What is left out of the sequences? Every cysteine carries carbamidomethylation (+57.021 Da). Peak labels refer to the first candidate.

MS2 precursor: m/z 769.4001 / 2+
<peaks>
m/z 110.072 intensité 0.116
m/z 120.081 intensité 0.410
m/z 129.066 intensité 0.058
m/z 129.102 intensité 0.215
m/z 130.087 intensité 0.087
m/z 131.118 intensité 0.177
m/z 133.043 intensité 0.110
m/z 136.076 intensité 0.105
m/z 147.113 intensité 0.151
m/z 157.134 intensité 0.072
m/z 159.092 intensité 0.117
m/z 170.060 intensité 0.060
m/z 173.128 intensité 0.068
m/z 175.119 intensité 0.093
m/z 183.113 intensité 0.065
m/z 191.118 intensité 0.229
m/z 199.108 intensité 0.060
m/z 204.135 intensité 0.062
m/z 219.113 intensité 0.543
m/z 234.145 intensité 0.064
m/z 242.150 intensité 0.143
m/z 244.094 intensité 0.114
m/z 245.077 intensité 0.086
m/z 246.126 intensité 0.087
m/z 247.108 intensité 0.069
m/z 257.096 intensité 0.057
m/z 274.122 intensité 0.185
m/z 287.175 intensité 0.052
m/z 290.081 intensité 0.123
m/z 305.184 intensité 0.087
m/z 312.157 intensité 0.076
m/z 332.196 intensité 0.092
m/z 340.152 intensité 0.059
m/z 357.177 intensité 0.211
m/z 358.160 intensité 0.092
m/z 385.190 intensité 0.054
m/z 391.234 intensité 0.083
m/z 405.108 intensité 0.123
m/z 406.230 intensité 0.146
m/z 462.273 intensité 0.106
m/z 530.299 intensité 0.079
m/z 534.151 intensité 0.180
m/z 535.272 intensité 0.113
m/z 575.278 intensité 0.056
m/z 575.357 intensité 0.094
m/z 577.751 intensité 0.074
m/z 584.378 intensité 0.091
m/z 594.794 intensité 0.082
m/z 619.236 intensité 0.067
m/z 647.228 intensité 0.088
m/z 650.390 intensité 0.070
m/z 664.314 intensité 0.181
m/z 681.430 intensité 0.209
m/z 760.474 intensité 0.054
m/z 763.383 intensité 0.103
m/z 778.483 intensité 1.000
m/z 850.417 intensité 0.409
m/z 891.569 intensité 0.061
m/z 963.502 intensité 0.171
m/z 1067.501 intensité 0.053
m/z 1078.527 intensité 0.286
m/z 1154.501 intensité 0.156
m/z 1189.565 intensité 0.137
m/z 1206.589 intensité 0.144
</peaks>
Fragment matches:
  778.483 y8
  129.102 y1-H2O
  681.430 y7
  274.122 b2
  534.151 CEDE internal
  147.113 y1
  242.150 ALG internal
  405.108 CED internal
  133.043 immonium C(cam)
  462.273 PPPVA internal
  575.357 PPPVAL internal
  358.160 DEI internal
  584.378 y6
  130.087 y1-NH3
  246.126 a2
  391.234 PPPV internal
  204.135 y2
  891.569 y9
  340.152 DEI-H2O internal
Match: ICEDEIPPPVALGK (99%)
Elemental formula: C68H112N16O22S
Monoisotopic mass: 1536.7858 Da
Precursor mass error: -0.1 ppm
Backbone bonds with an ion: 7 of 13
Protein match: Coiled-coil and C2 domain-containing protein 1B (Cc2d1b, Q8BRN9)
Residues: 215-228
Organism: Mus musculus
Neutral mass: 1536.786 Da
Stretches of unproven order: I1-C2, E3-E5, P9-L12

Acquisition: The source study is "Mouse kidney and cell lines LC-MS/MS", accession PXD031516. Organism: Mus musculus. The sample: genotype: wild type. Digestion: trypsin. The peptide ions were fragmented by HCD.